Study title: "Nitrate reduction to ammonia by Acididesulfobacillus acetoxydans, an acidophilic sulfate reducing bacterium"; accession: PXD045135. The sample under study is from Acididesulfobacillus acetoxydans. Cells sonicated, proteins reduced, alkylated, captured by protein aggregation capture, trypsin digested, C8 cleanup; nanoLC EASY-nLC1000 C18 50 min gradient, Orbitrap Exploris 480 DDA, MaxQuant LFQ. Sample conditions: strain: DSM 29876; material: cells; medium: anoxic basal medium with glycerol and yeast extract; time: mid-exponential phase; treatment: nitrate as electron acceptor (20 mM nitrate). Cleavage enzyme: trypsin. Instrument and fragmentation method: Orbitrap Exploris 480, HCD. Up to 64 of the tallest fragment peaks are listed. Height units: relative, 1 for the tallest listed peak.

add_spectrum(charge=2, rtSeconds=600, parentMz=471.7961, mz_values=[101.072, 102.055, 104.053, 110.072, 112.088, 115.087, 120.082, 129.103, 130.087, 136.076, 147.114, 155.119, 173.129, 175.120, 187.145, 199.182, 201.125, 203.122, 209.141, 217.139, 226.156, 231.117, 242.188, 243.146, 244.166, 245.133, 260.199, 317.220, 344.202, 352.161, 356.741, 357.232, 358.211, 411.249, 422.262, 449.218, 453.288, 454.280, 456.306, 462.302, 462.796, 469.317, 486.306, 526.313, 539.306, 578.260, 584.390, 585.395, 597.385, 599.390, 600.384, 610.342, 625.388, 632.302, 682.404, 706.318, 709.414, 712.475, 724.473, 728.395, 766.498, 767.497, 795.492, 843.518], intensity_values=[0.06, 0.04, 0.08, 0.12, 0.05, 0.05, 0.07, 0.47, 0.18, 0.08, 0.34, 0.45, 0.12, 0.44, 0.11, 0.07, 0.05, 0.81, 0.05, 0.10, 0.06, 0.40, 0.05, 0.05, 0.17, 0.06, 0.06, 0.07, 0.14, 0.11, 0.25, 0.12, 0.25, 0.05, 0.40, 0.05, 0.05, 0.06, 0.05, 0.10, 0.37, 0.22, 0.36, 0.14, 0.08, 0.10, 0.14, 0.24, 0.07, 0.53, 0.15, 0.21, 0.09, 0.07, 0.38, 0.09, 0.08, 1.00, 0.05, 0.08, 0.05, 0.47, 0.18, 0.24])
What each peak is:
- y1, 147.114
- y2, 244.166
- y3, 358.211
- y4, 486.306
- y5, 599.390
- y6, 712.475
- y6^2+, 356.741
- y7, 843.518
- y7^2+, 422.262
- b2, 231.117
- b3, 344.202
- y1-H2O, 129.103
- y1-NH3, 130.087
- y2-H2O, 226.156
- b6-NH3, 682.404
- a2, 203.122
- precursor-H2O^2+, 462.796
- internal-ML-CO, 217.139
- internal-IK, 242.188
- internal-KN, 243.146
- internal-ML, 245.133
- internal-IKNP, 453.288
- internal-LIKN, 469.317
- imm. M, 104.053
Rank 1: VMLIKNPK, secure, 99%
Modified residues: none
Monoisotopic mass: 941.5732 Da
Matched intensity: 60%
Cleavages seen: 7 of 7
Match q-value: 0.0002
Protein: Exopolysaccharide biosynthesis protein (DEACI_2536, A0A8S0XC12)
Protein positions: 111-118
Organism: Acididesulfobacillus acetoxydans
Neutral mass: 941.578 Da
Order not fixed by the main ion series: none
Another precursor seems to contribute: HVDPEQVAQHVR/3 at m/z 472.25, with y1 175.120, b3 352.161, y3 411.249, b4 449.218, y4 539.306, b5 578.260, y5 610.342, b6 706.318, y6 709.414